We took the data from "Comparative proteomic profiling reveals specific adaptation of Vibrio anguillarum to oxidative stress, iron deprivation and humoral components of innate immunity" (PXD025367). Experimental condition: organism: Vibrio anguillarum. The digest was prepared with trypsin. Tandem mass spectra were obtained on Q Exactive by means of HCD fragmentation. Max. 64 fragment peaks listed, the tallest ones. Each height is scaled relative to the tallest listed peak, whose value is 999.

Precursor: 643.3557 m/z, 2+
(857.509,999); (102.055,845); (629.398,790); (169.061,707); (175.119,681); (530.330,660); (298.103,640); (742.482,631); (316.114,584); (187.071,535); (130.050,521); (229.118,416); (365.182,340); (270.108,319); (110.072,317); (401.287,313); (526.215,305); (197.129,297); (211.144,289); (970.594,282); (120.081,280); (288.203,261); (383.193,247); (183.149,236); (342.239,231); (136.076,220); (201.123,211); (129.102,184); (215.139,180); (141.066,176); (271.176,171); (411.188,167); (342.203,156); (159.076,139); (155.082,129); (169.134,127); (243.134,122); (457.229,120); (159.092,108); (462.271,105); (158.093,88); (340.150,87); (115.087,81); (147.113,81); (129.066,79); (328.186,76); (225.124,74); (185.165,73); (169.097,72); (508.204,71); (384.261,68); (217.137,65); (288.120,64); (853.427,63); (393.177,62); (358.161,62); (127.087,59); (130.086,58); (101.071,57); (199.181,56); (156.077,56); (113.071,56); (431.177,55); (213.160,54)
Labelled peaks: 175.119 is y1+ +R, 288.203 is y2+ +L, 401.287 is y3+ +I, 530.330 is y4+ +E, 629.398 is y5+ +V, 742.482 is y6+ +L, 857.509 is y7+ +D, 970.594 is y8+ +I, 187.071 is b2+ +EG, 316.114 is b3+ +E, 158.093 is y1-NH3+, 271.176 is y2-NH3+, 384.261 is y3-NH3+, 169.061 is b2-H2O+, 298.103 is b3-H2O+, 411.188 is b4-H2O+, 526.215 is b5-H2O+, 102.055 is a1+, 159.076 is a2+, 288.120 is a3+, 185.165 is internal LV-CO, 201.123 is internal ID-CO, 213.160 is internal LV, 215.139 is internal EI-CO, 225.124 is internal EI-H2O, 229.118 is internal ID, 243.134 is internal EI, 328.186 is internal DLV, 340.150 is internal EID-H2O, 342.203 is internal IDL, 358.161 is internal EID, 457.229 is internal DLVE
Sequence: EGEIDLVEILR
Chance of being right: 0.99
Close rivals: none
Modified residues: none
Error: +3.4 ppm
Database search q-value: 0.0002
Order taken from the database: E1-G2